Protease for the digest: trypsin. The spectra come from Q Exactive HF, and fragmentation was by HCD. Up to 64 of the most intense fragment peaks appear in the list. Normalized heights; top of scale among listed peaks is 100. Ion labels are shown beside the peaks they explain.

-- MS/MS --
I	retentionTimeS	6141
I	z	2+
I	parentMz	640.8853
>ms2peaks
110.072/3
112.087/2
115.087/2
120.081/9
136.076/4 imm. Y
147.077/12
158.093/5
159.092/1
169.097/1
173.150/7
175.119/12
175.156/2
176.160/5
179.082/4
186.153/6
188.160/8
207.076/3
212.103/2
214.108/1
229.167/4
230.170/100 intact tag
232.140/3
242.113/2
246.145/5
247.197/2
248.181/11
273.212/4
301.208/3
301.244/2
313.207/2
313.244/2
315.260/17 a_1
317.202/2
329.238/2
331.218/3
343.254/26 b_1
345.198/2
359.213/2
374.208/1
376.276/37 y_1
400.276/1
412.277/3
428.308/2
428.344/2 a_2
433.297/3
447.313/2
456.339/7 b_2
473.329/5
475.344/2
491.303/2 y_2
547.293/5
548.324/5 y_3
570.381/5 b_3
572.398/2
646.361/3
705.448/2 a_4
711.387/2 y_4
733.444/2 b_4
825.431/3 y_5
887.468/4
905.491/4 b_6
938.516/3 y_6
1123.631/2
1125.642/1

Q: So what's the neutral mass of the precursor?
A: Neutral mass = 2 × (m/z − 1.00728) = 1279.756 Da.

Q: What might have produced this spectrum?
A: [TMT6plex]-LINYGDK[TMT6plex]
Confidence: near certain

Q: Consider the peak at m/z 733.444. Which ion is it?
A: The m/z 733.444 peak is b_4, meaning the first 4 residues (LINY), charge 1+.

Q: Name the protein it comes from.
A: Fructose-2,6-bisphophatase (26PFK1, R1FQ23), residues 363 to 369 (shared; other genes: 6).

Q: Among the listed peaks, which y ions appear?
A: y1, y2, y3, y4, y5 and y6.